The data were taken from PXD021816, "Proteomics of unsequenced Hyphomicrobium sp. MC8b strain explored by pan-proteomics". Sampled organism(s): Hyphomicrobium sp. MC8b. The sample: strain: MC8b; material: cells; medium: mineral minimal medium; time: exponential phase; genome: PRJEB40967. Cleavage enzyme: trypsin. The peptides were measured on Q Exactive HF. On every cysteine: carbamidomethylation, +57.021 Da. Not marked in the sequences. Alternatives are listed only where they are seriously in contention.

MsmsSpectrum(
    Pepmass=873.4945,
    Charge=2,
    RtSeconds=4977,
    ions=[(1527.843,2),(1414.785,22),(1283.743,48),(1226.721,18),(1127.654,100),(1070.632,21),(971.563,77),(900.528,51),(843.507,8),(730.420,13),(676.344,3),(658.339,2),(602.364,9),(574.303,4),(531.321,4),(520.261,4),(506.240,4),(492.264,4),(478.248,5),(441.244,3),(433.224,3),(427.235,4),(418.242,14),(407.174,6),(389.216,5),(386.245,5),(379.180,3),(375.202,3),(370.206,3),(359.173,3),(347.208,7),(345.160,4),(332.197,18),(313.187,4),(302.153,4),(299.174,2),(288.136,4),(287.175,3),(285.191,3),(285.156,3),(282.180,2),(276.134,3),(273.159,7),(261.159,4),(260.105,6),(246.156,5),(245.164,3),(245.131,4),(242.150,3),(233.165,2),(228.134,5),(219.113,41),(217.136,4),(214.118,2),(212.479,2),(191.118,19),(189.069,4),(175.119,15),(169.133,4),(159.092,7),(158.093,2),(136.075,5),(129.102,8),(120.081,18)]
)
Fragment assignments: 175.119 y(1); 246.156 y(2); 347.208 y(3); 418.242 y(4); 531.321 y(5); 602.364 y(6); 730.420 y(7); 843.507 y(8); 900.528 y(9); 971.563 y(10); 1070.632 y(11); 1127.654 y(12); 1226.721 y(13); 1283.743 y(14); 1414.785 y(15); 219.113 b(2); 332.197 b(3); 520.261 b(5); 676.344 b(7); 158.093 y(1)-17; 658.339 b(7)-18; 191.118 a(2); 492.264 a(5); 189.069 int. MG; 214.118 int. GVG; 217.136 int. IM-28; 228.134 int. GVA; 233.165 int. FI-28; 242.150 int. LQ; 245.131 int. IM; 261.159 int. FI; 285.156 int. GVAG; 288.136 int. MGV; 299.174 int. GLQ; 302.153 int. IMG; 313.187 int. LQA; 345.160 int. MGVG; 370.206 int. AGLQ; 120.081 F immonium
Ranked matches:
  AFIMGVGVAGLQAIATAR (0.99)
Mods: none | Chemical formula: C78H132N22O21S | Precursor error: +4.9 ppm | Explained intensity: 84% | Backbone bonds with an ion: 16 of 17 | Neutral mass: 1744.974 Da | Stretches of unproven order: A1-F2